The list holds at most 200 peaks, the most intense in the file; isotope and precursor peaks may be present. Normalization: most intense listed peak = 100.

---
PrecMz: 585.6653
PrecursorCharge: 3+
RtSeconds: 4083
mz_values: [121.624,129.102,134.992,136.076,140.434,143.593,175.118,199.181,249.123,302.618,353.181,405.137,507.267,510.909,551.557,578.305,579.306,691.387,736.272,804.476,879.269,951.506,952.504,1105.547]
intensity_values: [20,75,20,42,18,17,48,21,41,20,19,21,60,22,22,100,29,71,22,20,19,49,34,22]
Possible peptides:
1) TKVDEPPLALLAFQGR, probability 90%
Mods: none
Elemental formula: C80H131N21O23
Calculated mass: 1753.9727 Da
Precursor mass error: +0.8 ppm
Share of listed intensity explained: 50%
Bonds covered: 5 of 15
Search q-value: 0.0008
From protein: Pre-mRNA-splicing factor RSE1 (ASPBRDRAFT_205603, A0A1L9UNL8)
Taxon: Aspergillus brasiliensis
Measured neutral mass: 1753.974 Da
Order not shown by the fragments: T1-A9, F13-G15
Ions assigned:
| m/z | ion |
|---|---|
| 578.305 | y(5) |
| 691.387 | y(6) |
| 507.267 | y(4) |
| 951.506 | b(9) |
| 175.118 | y(1) |
| 952.504 | b(9) isotope |
| 579.306 | y(5) isotope |
| 804.476 | y(7) |

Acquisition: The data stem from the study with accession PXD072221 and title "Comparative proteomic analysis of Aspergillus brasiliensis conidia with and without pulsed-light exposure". The specimen is from Aspergillus brasiliensis CBS 101740. The protease here was trypsin. The experiment used Q Exactive HF as its mass spectrometer.